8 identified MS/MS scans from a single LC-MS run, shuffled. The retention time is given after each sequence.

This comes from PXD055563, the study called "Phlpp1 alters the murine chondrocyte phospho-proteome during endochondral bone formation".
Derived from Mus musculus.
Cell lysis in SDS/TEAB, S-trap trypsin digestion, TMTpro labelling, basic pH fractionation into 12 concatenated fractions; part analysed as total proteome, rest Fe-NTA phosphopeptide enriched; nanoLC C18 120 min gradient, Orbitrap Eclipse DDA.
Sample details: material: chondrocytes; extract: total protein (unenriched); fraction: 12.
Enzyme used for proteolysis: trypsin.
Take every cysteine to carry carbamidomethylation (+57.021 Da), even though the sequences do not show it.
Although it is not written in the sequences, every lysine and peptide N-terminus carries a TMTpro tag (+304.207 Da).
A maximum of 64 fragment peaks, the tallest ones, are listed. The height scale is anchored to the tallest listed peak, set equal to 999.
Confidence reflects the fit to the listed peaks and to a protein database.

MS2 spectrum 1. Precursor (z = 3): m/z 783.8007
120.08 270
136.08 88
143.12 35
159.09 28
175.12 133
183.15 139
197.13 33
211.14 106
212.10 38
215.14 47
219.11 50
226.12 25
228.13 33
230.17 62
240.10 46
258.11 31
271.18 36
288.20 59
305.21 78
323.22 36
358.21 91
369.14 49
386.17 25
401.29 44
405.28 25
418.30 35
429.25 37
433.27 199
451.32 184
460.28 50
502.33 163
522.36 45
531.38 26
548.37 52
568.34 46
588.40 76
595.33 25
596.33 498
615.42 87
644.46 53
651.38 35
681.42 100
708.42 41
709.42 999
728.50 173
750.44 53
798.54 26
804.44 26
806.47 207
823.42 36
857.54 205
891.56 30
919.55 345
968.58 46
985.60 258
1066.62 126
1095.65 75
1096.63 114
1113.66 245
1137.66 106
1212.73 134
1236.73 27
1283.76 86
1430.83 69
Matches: {"QYLPIFAVQQELLTIIR": "very high, 99%"}
Peak annotations:
120.08 270 immonium F
136.08 88 immonium Y
143.12 35 ?
159.09 28 ?
175.12 133 y1
183.15 139 internal LP-CO
197.13 33 internal LT-H2O
211.14 106 internal LP
212.10 38 ?
215.14 47 internal LT
219.11 50 internal FA
226.12 25 ?
228.13 33 internal VQ
230.17 62 ?
240.10 46 internal QE-H2O
258.11 31 internal QE
271.18 36 y2-NH3
288.20 59 y2
305.21 78 intact tag
323.22 36 ?
358.21 91 internal PIF
369.14 49 ?
386.17 25 internal QQE
401.29 44 y3
405.28 25 a1
418.30 35 ?
429.25 37 internal PIFA
433.27 199 b1
451.32 184 ?
460.28 50 ?
502.33 163 y4
522.36 45 ?
531.38 26 ?
548.37 52 ?
568.34 46 a2
588.40 76 ?
595.33 25 ?
596.33 498 b2
615.42 87 y5
644.46 53 ?
651.38 35 ?
681.42 100 a3
708.42 41 ?
709.42 999 b3
728.50 173 y6
750.44 53 ?
798.54 26 ?
804.44 26 ?
806.47 207 b4
823.42 36 ?
857.54 205 y7
891.56 30 a5
919.55 345 b5
968.58 46 y8-NH3
985.60 258 y8
1066.62 126 b6
1095.65 75 y9-H2O
1096.63 114 y9-NH3
1113.66 245 y9
1137.66 106 b7
1212.73 134 y10
1236.73 27 b8
1283.76 86 y11
1430.83 69 y12
Elution time: 133.5 minutes

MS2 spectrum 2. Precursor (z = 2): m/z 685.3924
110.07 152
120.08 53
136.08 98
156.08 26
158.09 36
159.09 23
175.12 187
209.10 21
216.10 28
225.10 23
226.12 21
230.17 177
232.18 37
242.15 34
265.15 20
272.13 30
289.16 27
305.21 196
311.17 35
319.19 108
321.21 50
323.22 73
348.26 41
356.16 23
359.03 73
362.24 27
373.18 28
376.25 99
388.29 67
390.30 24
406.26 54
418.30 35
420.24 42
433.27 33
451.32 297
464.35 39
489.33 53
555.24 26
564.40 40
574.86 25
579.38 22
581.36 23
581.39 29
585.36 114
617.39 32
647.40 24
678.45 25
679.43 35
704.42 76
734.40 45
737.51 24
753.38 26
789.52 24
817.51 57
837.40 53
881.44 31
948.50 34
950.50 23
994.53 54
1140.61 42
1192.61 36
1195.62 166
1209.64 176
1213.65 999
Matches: {"ALQSLYTNR": "very high, 99%"}
Peak annotations:
110.07 152 ?
120.08 53 ?
136.08 98 immonium Y
156.08 26 ?
158.09 36 y1-NH3
159.09 23 ?
175.12 187 y1
209.10 21 ?
216.10 28 ?
225.10 23 ?
226.12 21 ?
230.17 177 ?
232.18 37 ?
242.15 34 ?
265.15 20 ?
272.13 30 y2-NH3
289.16 27 y2
305.21 196 intact tag
311.17 35 ?
319.19 108 ?
321.21 50 ?
323.22 73 ?
348.26 41 a1
356.16 23 ?
359.03 73 ?
362.24 27 ?
373.18 28 y3-NH3
376.25 99 b1
388.29 67 ?
390.30 24 ?
406.26 54 ?
418.30 35 ?
420.24 42 ?
433.27 33 ?
451.32 297 ?
464.35 39 ?
489.33 53 b2
555.24 26 ?
564.40 40 ?
574.86 25 ?
579.38 22 ?
581.36 23 ?
581.39 29 ?
585.36 114 ?
617.39 32 b3
647.40 24 ?
678.45 25 ?
679.43 35 ?
704.42 76 b4
734.40 45 ?
737.51 24 ?
753.38 26 y6
789.52 24 a5
817.51 57 b5
837.40 53 ?
881.44 31 y7
948.50 34 ?
950.50 23 ?
994.53 54 y8
1140.61 42 ?
1192.61 36 ?
1195.62 166 ?
1209.64 176 ?
1213.65 999 ?
Elution time: 69.9 minutes

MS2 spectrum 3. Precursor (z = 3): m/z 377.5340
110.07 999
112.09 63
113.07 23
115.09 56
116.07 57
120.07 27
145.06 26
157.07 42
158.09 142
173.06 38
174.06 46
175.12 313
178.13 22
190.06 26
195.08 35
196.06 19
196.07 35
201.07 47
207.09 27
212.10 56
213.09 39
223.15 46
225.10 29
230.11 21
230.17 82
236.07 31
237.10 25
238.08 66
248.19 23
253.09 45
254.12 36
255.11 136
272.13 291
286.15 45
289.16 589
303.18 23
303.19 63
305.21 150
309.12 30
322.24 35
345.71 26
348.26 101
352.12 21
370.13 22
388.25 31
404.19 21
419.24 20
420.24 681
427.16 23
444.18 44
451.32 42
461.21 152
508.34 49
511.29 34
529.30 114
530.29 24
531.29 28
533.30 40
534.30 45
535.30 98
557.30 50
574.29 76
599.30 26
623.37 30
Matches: {"DHLGDNR": "very high, 99%"}
Peak annotations:
110.07 999 immonium H
112.09 63 immonium R-NH3
113.07 23 ?
115.09 56 ?
116.07 57 ?
120.07 27 ?
145.06 26 internal GD-CO
157.07 42 ?
158.09 142 y1-NH3
173.06 38 internal GD
174.06 46 ?
175.12 313 y1
178.13 22 ?
190.06 26 ?
195.08 35 ?
196.06 19 ?
196.07 35 ?
201.07 47 ?
207.09 27 ?
212.10 56 ?
213.09 39 ?
223.15 46 ?
225.10 29 ?
230.11 21 ?
230.17 82 ?
236.07 31 ?
237.10 25 ?
238.08 66 ?
248.19 23 ?
253.09 45 ?
254.12 36 ?
255.11 136 ?
272.13 291 y2-NH3
286.15 45 ?
289.16 589 y2
303.18 23 ?
303.19 63 ?
305.21 150 intact tag
309.12 30 ?
322.24 35 ?
345.71 26 ?
348.26 101 ?
352.12 21 ?
370.13 22 ?
388.25 31 ?
404.19 21 y3
419.24 20 ?
420.24 681 b1
427.16 23 ?
444.18 44 y4-NH3
451.32 42 ?
461.21 152 y4
508.34 49 ?
511.29 34 ?
529.30 114 a2
530.29 24 ?
531.29 28 ?
533.30 40 ?
534.30 45 ?
535.30 98 ?
557.30 50 b2
574.29 76 y5
599.30 26 ?
623.37 30 ?
Elution time: 21.7 minutes

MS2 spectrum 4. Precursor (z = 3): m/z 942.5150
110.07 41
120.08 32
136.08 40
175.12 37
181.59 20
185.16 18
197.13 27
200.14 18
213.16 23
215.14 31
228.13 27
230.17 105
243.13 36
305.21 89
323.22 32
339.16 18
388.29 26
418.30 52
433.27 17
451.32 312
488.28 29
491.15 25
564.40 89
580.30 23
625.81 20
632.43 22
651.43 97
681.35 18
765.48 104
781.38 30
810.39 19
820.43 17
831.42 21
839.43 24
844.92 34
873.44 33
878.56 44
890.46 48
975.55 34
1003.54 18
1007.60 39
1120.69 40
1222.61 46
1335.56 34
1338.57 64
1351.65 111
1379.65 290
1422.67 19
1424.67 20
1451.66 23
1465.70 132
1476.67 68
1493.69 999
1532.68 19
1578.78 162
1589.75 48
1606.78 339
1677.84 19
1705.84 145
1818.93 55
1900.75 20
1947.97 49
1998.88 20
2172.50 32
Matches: {"GREENISCENLVLEINSLK": "very high, 99%"}
Peak annotations:
110.07 41 ?
120.08 32 ?
136.08 40 ?
175.12 37 ?
181.59 20 ?
185.16 18 internal LV-CO
197.13 27 ?
200.14 18 internal NI-CO
213.16 23 internal LV
215.14 31 internal LE-CO
228.13 27 internal NI
230.17 105 ?
243.13 36 internal LE
305.21 89 intact tag
323.22 32 ?
339.16 18 ?
388.29 26 ?
418.30 52 ?
433.27 17 ?
451.32 312 y1
488.28 29 ?
491.15 25 internal SCEN
564.40 89 y2
580.30 23 ?
625.81 20 b8^2
632.43 22 ?
651.43 97 y3
681.35 18 ?
765.48 104 y4
781.38 30 ?
810.39 19 ?
820.43 17 ?
831.42 21 ?
839.43 24 ?
844.92 34 b12-NH3^2
873.44 33 b5-NH3
878.56 44 y5
890.46 48 b5
975.55 34 a6
1003.54 18 b6
1007.60 39 y6
1120.69 40 y7
1222.61 46 ?
1335.56 34 ?
1338.57 64 ?
1351.65 111 a9
1379.65 290 b9
1422.67 19 ?
1424.67 20 ?
1451.66 23 ?
1465.70 132 a10
1476.67 68 b10-NH3
1493.69 999 b10
1532.68 19 ?
1578.78 162 a11
1589.75 48 b11-NH3
1606.78 339 b11
1677.84 19 a12
1705.84 145 b12
1818.93 55 b13
1900.75 20 ?
1947.97 49 b14
1998.88 20 ?
2172.50 32 ?
Elution time: 102.7 minutes

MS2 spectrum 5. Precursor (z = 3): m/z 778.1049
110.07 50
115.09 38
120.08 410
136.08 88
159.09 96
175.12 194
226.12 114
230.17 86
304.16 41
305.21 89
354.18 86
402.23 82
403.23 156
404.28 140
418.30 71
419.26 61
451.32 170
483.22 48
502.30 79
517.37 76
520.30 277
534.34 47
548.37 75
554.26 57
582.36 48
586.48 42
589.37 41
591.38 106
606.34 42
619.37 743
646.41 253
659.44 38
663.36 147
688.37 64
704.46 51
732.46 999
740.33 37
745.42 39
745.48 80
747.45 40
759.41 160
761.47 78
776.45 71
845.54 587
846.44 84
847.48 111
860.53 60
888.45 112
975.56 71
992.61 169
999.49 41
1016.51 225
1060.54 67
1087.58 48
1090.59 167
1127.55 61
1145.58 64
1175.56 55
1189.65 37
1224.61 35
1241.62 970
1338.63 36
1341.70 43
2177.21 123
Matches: {"NTVILFVPQQEAWVVER": "very high, 99%"}
Peak annotations:
110.07 50 ?
115.09 38 ?
120.08 410 immonium F
136.08 88 ?
159.09 96 immonium W
175.12 194 y1
226.12 114 internal PQ
230.17 86 ?
304.16 41 y2
305.21 89 intact tag
354.18 86 internal PQQ
402.23 82 ?
403.23 156 y3
404.28 140 ?
418.30 71 ?
419.26 61 b1
451.32 170 ?
483.22 48 internal PQQE
502.30 79 y4
517.37 76 ?
520.30 277 b2
534.34 47 ?
548.37 75 ?
554.26 57 internal PQQEA
582.36 48 ?
586.48 42 ?
589.37 41 ?
591.38 106 a3
606.34 42 ?
619.37 743 b3
646.41 253 ?
659.44 38 ?
663.36 147 ?
688.37 64 y5
704.46 51 a4
732.46 999 b4
740.33 37 internal PQQEAW
745.42 39 ?
745.48 80 ?
747.45 40 ?
759.41 160 y6
761.47 78 ?
776.45 71 ?
845.54 587 b5
846.44 84 ?
847.48 111 ?
860.53 60 ?
888.45 112 y7
975.56 71 ?
992.61 169 b6
999.49 41 y8-NH3
1016.51 225 y8
1060.54 67 ?
1087.58 48 ?
1090.59 167 ?
1127.55 61 y9-NH3
1145.58 64 ?
1175.56 55 ?
1189.65 37 ?
1224.61 35 y10-NH3
1241.62 970 y10
1338.63 36 ?
1341.70 43 ?
2177.21 123 ?
Elution time: 113.4 minutes

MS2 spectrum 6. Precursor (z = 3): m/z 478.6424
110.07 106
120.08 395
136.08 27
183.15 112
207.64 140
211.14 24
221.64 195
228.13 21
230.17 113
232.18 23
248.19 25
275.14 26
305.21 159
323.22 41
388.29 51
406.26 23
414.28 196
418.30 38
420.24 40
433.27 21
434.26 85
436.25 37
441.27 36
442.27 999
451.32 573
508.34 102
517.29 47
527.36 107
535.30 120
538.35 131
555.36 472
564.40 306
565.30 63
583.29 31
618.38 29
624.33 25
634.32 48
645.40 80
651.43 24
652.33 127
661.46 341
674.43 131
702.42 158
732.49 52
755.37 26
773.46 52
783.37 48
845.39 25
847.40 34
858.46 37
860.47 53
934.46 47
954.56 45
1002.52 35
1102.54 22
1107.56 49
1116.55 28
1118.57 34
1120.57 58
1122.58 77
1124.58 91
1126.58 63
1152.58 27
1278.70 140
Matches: {"HLFAPLK": "very high, 99%"}
Peak annotations:
110.07 106 immonium H
120.08 395 immonium F
136.08 27 ?
183.15 112 internal PL-CO
207.64 140 ?
211.14 24 internal PL
221.64 195 b1^2
228.13 21 ?
230.17 113 ?
232.18 23 ?
248.19 25 ?
275.14 26 ?
305.21 159 intact tag
323.22 41 ?
388.29 51 ?
406.26 23 ?
414.28 196 a1
418.30 38 ?
420.24 40 ?
433.27 21 ?
434.26 85 ?
436.25 37 ?
441.27 36 ?
442.27 999 b1
451.32 573 y1
508.34 102 ?
517.29 47 ?
527.36 107 a2
535.30 120 ?
538.35 131 ?
555.36 472 b2
564.40 306 y2
565.30 63 ?
583.29 31 ?
618.38 29 ?
624.33 25 ?
634.32 48 ?
645.40 80 ?
651.43 24 ?
652.33 127 ?
661.46 341 y3
674.43 131 a3
702.42 158 b3
732.49 52 y4
755.37 26 ?
773.46 52 b4
783.37 48 ?
845.39 25 ?
847.40 34 ?
858.46 37 ?
860.47 53 ?
934.46 47 ?
954.56 45 ?
1002.52 35 ?
1102.54 22 ?
1107.56 49 ?
1116.55 28 ?
1118.57 34 ?
1120.57 58 ?
1122.58 77 ?
1124.58 91 ?
1126.58 63 ?
1152.58 27 ?
1278.70 140 ?
Elution time: 78.4 minutes

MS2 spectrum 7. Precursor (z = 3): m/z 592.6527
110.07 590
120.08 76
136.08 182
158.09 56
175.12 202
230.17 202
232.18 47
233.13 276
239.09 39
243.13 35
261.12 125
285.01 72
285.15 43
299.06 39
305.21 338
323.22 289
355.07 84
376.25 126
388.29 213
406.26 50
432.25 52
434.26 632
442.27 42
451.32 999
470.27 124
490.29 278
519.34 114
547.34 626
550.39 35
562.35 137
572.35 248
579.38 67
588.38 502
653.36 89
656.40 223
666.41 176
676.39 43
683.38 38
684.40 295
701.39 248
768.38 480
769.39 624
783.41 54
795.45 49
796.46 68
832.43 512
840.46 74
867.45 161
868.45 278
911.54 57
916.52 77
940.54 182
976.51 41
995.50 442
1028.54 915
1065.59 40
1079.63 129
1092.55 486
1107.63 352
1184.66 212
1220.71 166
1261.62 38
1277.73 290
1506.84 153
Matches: {"ELHPYMEGVQIR": "very high, 99%"}
Peak annotations:
110.07 590 immonium H
120.08 76 ?
136.08 182 immonium Y
158.09 56 y1-NH3
175.12 202 y1
230.17 202 ?
232.18 47 ?
233.13 276 ?
239.09 39 ?
243.13 35 ?
261.12 125 ?
285.01 72 ?
285.15 43 internal GVQ
299.06 39 ?
305.21 338 intact tag
323.22 289 ?
355.07 84 ?
376.25 126 ?
388.29 213 ?
406.26 50 a1
432.25 52 ?
434.26 632 b1
442.27 42 ?
451.32 999 ?
470.27 124 ?
490.29 278 ?
519.34 114 a2
547.34 626 b2
550.39 35 ?
562.35 137 ?
572.35 248 y5
579.38 67 ?
588.38 502 ?
653.36 89 ?
656.40 223 a3
666.41 176 ?
676.39 43 ?
683.38 38 y6-H2O
684.40 295 b3
701.39 248 y6
768.38 480 ?
769.39 624 ?
783.41 54 ?
795.45 49 ?
796.46 68 ?
832.43 512 y7
840.46 74 ?
867.45 161 ?
868.45 278 ?
911.54 57 ?
916.52 77 ?
940.54 182 ?
976.51 41 ?
995.50 442 y8
1028.54 915 ?
1065.59 40 ?
1079.63 129 ?
1092.55 486 y9
1107.63 352 ?
1184.66 212 ?
1220.71 166 ?
1261.62 38 b8
1277.73 290 ?
1506.84 153 ?
Elution time: 71.2 minutes

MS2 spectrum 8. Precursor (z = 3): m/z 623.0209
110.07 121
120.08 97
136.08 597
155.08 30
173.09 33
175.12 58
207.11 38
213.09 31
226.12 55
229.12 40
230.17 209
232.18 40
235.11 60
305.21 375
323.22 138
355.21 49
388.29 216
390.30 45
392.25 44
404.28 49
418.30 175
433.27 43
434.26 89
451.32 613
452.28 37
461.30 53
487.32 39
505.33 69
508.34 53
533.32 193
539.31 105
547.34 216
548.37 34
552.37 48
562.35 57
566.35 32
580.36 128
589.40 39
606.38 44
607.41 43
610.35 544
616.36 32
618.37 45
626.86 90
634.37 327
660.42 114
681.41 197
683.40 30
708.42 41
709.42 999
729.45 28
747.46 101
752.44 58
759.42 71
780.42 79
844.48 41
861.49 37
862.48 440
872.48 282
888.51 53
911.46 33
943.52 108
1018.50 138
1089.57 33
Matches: {"SFAVYAATATEK": "very high, 99%"}
Peak annotations:
110.07 121 ?
120.08 97 immonium F
136.08 597 immonium Y
155.08 30 internal AT-H2O
173.09 33 internal AT
175.12 58 ?
207.11 38 internal YA-CO
213.09 31 ?
226.12 55 ?
229.12 40 ?
230.17 209 ?
232.18 40 ?
235.11 60 internal YA
305.21 375 intact tag
323.22 138 ?
355.21 49 ?
388.29 216 ?
390.30 45 ?
392.25 44 b1
404.28 49 ?
418.30 175 ?
433.27 43 ?
434.26 89 ?
451.32 613 y1
452.28 37 ?
461.30 53 ?
487.32 39 ?
505.33 69 ?
508.34 53 ?
533.32 193 ?
539.31 105 b2
547.34 216 ?
548.37 34 ?
552.37 48 ?
562.35 57 y2-H2O
566.35 32 ?
580.36 128 y2
589.40 39 ?
606.38 44 ?
607.41 43 ?
610.35 544 b3
616.36 32 ?
618.37 45 ?
626.86 90 ?
634.37 327 ?
660.42 114 ?
681.41 197 y3
683.40 30 ?
708.42 41 ?
709.42 999 b4
729.45 28 ?
747.46 101 ?
752.44 58 y4
759.42 71 ?
780.42 79 ?
844.48 41 a5
861.49 37 ?
862.48 440 ?
872.48 282 b5
888.51 53 ?
911.46 33 ?
943.52 108 b6
1018.50 138 ?
1089.57 33 ?
Elution time: 84.8 minutes